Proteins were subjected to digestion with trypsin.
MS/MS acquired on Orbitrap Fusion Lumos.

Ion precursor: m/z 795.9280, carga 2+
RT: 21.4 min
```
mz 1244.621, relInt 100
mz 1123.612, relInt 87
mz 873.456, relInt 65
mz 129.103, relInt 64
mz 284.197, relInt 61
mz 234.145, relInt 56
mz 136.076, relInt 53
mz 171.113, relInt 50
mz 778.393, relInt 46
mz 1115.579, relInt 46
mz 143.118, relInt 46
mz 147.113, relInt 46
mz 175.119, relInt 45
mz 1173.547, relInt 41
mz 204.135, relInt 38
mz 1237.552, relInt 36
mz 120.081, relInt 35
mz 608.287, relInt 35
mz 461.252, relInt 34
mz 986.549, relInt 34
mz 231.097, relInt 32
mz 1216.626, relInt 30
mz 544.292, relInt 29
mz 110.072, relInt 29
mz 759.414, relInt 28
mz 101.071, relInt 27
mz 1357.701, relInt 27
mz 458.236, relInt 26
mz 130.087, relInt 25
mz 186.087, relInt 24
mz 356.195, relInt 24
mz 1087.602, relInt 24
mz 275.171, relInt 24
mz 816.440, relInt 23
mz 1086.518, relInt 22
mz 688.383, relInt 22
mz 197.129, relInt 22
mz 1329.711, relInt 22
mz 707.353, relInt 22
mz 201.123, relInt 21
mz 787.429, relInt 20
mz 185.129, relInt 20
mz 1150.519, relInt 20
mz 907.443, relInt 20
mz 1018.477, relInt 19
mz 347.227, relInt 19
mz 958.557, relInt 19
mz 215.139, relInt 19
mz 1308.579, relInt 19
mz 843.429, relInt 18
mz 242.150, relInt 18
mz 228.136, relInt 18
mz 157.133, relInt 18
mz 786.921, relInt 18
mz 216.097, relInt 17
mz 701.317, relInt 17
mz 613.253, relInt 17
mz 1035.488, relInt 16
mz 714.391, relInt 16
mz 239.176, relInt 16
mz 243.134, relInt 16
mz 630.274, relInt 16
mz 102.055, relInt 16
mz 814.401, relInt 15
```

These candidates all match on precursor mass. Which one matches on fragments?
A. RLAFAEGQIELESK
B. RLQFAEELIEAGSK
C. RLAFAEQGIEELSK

Which one? C, RLAFAEQGIEELSK. Matches (b and y ions) = 7 for A, 3 for B and 10 for C.

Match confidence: secure, 99%
Peaks accounted for:
| m/z | ion |
|---|---|
| 101.071 | immonium Q |
| 102.055 | immonium E |
| 120.081 | immonium F |
| 129.103 | y1-H2O |
| 130.087 | y1-NH3 |
| 147.113 | y1 |
| 234.145 | y2 |
| 347.227 | y3 |
| 688.383 | b6 |
| 786.921 | precursor-H2O^2 |
| 787.429 | precursor-NH3^2 |
| 816.440 | b7 |
| 873.456 | b8 |
| 986.549 | b9 |
| 1086.518 | y10-NH3 |
| 1115.579 | b10 |
| 1216.626 | a11 |
| 1244.621 | b11 |
| 1329.711 | a12 |
| 1357.701 | b12 |